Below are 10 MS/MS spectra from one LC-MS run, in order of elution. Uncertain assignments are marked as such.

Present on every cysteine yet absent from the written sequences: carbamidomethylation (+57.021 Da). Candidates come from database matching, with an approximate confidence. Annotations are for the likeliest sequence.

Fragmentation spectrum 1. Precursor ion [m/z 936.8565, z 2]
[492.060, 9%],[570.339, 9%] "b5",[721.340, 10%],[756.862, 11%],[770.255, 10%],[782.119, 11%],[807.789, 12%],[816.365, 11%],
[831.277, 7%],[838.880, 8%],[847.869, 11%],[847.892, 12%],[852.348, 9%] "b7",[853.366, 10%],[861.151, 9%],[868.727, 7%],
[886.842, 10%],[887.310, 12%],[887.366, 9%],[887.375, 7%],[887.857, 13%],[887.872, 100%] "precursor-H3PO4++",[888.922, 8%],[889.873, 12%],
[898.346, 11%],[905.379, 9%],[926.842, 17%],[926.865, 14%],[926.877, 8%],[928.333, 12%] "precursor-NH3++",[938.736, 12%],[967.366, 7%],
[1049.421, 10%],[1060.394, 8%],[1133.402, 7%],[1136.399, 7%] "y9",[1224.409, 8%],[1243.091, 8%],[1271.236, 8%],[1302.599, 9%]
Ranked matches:
1. RKPSTS(+79.97)DDS(+79.97)DSNFEK	0.15
2. RKPSTS(+79.97)DDSDS(+79.97)NFEK	0.15
3. RKPSTSDDS(+79.97)DS(+79.97)NFEK	0.05
4. RKPS(+79.97)TSDDS(+79.97)DSNFEK	0.05
Same sequence; the site is what is uncertain.

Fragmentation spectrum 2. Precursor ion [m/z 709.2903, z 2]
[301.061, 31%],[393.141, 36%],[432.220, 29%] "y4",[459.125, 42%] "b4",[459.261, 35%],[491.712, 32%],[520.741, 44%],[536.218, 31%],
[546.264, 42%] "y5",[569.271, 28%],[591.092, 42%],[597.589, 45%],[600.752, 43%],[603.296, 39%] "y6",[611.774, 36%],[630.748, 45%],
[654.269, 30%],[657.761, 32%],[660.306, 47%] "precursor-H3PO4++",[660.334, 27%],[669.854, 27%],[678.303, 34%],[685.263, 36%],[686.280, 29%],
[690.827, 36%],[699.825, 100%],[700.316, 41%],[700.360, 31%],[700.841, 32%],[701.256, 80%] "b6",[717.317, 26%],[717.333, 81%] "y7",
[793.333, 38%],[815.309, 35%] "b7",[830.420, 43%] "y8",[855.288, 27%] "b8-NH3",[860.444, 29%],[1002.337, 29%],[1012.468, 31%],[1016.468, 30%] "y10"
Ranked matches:
1. TGY(+79.97)GELNGNAGER	0.70
2. T(+79.97)GYGELNGNAGER	0.30
Same sequence; the site is what is uncertain.

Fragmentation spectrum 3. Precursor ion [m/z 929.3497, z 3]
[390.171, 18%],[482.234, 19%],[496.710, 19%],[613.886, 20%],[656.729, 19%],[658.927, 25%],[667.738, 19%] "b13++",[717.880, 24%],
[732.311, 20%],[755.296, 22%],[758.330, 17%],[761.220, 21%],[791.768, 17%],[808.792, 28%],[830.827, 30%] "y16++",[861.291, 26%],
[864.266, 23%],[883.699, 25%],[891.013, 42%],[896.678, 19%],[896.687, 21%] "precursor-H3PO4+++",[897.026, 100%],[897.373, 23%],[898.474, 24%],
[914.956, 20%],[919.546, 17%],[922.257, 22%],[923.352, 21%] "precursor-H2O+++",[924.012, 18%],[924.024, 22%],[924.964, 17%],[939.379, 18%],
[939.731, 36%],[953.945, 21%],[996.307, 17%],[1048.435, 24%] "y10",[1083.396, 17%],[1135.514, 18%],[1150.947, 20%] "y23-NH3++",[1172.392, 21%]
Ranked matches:
1. S(+79.97)SDVHSSGSSDAHMDASGPSDSDMPSR	0.25
2. SSDVHS(+79.97)SGSSDAHMDASGPSDSDMPSR	0.10
3. SS(+79.97)DVHSSGSSDAHMDASGPSDSDMPSR	0.10
4. SSDVHSS(+79.97)GSSDAHMDASGPSDSDMPSR	0.05
Same sequence; the site is what is uncertain.

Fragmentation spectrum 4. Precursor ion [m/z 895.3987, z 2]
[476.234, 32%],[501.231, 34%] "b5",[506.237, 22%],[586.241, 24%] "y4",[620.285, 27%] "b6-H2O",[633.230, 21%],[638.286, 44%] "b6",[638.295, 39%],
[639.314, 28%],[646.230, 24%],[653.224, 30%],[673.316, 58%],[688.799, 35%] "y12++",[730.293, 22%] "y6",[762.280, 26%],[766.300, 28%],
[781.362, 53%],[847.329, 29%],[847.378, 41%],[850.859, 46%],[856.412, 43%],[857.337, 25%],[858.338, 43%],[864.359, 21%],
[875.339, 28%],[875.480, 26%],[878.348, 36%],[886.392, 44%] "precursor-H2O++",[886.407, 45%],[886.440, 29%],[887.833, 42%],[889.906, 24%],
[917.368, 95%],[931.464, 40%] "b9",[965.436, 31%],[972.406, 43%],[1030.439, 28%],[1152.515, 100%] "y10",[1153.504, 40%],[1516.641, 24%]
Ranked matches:
1. NDIASHPPVEGSY(+79.97)APR	0.85
Error: -0.2 ppm
Matched intensity: 25%
Cleavages seen: 6 of 15
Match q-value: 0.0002

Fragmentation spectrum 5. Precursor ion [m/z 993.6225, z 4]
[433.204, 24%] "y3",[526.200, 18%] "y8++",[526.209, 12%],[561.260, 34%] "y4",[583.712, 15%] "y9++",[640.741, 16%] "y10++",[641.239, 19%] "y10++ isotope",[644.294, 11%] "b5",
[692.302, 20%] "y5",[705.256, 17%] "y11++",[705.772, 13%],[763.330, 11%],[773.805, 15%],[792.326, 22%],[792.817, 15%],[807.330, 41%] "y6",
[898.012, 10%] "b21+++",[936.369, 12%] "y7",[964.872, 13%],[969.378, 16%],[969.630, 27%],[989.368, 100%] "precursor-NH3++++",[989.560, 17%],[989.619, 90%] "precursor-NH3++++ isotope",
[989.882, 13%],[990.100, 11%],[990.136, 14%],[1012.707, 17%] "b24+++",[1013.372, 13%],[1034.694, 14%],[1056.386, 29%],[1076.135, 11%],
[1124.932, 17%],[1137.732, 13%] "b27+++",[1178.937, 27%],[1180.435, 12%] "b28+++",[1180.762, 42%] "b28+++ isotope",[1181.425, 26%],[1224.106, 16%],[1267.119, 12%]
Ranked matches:
1. EKQEEEVDY(+79.97)ESEEEEEREGEENDDEDMQEER	0.85
2. EKQEEEVDYES(+79.97)EEEEEREGEENDDEDMQEER	0.05
Same sequence; the site is what is uncertain.
Error: +3.0 ppm
Matched intensity: 58%
Cleavages seen: 10 of 30
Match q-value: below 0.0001

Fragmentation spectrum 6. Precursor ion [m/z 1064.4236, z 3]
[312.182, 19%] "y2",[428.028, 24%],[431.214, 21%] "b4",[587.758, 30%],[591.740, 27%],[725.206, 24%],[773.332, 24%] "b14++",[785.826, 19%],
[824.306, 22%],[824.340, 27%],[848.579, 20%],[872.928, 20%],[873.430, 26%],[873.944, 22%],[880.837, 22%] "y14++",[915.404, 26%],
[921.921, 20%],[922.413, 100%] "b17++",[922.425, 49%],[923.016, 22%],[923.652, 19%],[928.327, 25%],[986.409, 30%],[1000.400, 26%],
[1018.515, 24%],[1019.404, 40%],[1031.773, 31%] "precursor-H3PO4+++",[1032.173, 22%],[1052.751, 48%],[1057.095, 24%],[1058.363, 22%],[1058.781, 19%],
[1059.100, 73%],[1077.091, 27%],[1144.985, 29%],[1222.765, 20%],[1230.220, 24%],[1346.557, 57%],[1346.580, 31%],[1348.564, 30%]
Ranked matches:
1. GHHVTDSENDEPLNLNASDS(+79.97)ES(+79.97)EELHR	0.30
2. GHHVTDSENDEPLNLNAS(+79.97)DSES(+79.97)EELHR	0.15
3. GHHVTDSENDEPLNLNAS(+79.97)DS(+79.97)ESEELHR	0.10
Same sequence; the site is what is uncertain.

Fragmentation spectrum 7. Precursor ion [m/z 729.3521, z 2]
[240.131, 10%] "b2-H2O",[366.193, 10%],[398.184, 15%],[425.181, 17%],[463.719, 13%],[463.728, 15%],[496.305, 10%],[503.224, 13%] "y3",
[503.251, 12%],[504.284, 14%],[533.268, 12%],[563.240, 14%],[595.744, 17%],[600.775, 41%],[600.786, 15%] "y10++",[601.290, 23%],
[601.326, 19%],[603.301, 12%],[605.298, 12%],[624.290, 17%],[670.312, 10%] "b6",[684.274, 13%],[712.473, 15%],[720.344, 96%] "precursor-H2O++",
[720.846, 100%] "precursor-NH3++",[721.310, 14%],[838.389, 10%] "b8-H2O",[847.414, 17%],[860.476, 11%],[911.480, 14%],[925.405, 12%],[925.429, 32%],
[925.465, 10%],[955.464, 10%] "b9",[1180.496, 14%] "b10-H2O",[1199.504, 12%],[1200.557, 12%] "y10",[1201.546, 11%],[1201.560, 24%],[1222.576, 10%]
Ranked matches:
1. EKPDAESVVY(+79.97)LK	0.90
Error: +3.1 ppm
Matched intensity: 38%
Cleavages seen: 3 of 11
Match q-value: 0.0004

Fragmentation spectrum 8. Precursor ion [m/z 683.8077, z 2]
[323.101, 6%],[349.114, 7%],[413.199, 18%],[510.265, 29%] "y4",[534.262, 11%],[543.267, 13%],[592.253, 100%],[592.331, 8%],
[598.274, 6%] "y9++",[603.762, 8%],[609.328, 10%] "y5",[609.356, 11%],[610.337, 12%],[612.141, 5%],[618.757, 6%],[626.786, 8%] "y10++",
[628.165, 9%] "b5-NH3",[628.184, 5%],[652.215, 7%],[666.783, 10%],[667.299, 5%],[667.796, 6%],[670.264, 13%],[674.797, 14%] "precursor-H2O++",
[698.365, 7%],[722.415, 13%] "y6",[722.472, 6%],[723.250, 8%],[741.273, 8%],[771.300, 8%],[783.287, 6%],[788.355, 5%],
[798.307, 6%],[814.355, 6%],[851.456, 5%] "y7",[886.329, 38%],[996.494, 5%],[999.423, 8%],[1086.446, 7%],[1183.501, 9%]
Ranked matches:
1. NGTY(+79.97)ELVYTAR	0.90
2. NGT(+79.97)YELVYTAR	0.10
Same sequence; the site is what is uncertain.
Error: +3.1 ppm
Matched intensity: 20%
Cleavages seen: 6 of 10
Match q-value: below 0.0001

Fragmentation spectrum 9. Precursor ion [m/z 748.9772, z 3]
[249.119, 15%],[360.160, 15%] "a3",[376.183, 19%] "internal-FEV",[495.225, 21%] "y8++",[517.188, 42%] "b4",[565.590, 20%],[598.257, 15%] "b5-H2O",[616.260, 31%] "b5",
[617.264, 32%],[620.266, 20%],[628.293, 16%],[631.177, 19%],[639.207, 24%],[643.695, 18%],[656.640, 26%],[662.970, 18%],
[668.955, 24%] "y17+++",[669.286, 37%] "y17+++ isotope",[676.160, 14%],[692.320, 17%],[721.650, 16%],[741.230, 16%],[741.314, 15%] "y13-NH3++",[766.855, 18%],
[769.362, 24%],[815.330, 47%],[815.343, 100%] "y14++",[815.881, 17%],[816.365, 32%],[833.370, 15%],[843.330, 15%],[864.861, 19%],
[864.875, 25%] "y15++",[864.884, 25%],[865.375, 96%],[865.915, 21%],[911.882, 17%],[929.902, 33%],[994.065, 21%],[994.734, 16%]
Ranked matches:
1. (-17.03)-QEFEVMEDHAGTY(+79.97)GLGDRK	0.60

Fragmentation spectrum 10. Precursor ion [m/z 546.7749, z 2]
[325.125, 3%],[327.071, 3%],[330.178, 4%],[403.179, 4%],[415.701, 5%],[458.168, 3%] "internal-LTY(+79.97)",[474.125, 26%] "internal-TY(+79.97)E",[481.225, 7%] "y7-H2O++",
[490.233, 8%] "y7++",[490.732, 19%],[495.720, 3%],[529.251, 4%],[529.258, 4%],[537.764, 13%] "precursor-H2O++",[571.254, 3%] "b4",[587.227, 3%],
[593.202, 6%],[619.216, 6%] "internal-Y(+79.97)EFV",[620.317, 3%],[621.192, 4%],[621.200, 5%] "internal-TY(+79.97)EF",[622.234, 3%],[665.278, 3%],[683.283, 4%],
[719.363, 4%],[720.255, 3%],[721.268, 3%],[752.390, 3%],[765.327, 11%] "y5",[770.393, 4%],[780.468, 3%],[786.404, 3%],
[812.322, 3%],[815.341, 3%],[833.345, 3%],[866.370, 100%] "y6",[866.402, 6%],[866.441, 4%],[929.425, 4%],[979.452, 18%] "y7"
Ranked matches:
1. LLTY(+79.97)EFVK	0.95
Error: +4.4 ppm
Matched intensity: 62%
Cleavages seen: 4 of 7
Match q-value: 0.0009

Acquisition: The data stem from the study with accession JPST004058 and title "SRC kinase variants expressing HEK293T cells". The sample was taken from Homo sapiens. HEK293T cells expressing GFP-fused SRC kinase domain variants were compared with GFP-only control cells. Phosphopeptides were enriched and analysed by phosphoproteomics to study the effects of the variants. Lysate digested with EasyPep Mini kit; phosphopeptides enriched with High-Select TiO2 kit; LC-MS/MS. Recorded for this sample: strain: HEK293T; material: cell lysate; extract: TiO2 phosphopeptide enrichment. The digest was prepared with trypsin.